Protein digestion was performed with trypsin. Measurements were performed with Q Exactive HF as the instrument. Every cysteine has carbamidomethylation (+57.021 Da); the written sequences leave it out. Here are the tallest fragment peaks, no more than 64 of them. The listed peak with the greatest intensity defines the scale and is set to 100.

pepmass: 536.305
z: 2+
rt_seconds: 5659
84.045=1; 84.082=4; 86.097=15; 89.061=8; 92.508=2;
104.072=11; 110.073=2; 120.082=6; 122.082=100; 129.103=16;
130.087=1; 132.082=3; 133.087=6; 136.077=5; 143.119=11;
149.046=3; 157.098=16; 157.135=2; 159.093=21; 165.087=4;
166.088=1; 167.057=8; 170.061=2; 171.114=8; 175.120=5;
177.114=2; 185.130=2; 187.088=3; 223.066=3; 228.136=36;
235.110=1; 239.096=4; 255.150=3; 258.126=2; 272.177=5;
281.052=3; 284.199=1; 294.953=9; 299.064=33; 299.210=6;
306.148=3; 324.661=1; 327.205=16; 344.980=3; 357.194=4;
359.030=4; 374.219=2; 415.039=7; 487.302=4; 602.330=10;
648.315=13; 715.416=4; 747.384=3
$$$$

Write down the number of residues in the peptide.
Residues: 9.

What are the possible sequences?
{"VAWLDLAQR": "99%"}

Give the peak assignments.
{"84.045": "immonium Q-NH3", "86.097": "immonium L/I", "143.119": "a2", "159.093": "immonium W", "171.114": "b2", "175.120": "y1", "357.194": "b3", "374.219": "y3", "487.302": "y4", "602.330": "y5", "715.416": "y6"}

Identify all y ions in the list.
y1, y3, y4, y5 and y6.